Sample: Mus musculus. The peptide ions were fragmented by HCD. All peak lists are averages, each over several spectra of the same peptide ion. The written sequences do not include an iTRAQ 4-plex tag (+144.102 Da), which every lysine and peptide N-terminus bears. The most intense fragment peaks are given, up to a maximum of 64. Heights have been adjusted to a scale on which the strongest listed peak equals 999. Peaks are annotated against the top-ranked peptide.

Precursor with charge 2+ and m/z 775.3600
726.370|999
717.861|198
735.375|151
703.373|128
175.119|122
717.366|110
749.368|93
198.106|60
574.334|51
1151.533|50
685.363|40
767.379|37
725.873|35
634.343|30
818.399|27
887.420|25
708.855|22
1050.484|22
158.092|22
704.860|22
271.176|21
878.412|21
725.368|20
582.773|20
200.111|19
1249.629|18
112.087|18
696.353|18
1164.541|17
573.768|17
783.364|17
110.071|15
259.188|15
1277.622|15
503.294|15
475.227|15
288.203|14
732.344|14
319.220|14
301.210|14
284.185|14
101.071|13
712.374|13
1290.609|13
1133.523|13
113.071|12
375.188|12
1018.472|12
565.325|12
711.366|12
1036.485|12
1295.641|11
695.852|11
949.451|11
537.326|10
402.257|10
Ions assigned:
- y1, 175.12
- y2, 288.20
- y4, 503.29
- y5, 574.33
- y6, 703.37
- y7, 818.40
- b1, 301.21
- b2, 402.26
- b3, 565.33
- y1-NH3, 158.09
- y2-NH3, 271.18
- y6-H2O, 685.36
- y8-H3PO4, 887.42
- y9-H3PO4, 1050.48
- y10-H3PO4, 1151.53
- b4-H3PO4, 634.34
- b5-H3PO4, 749.37
- b5-H3PO4^2+, 375.19
- b6-H3PO4, 878.41
- b7-H3PO4, 949.45
- b7-H3PO4^2+, 475.23
- b8-H3PO4, 1036.49
- b9-H3PO4, 1164.54
- b9-H3PO4^2+, 582.77
- b10-H3PO4, 1277.62
- a3, 537.33
- prec-H3PO4^2+, 726.37
- imm Q, 101.07
- imm R-NH3, 112.09
Proposed peptide: RTYS[+79.9663]DEASQLR
Estimated probability: 0.99
PTMs: phosphorylation on S4
Chemical formula: C58[13C]3H101N19[15N]O25P
Protein match: Rab11 family-interacting protein 5 (Rab11fip5, Q8R361)
Taxon: Mus musculus
Residues the ladder does not order: S8-Q9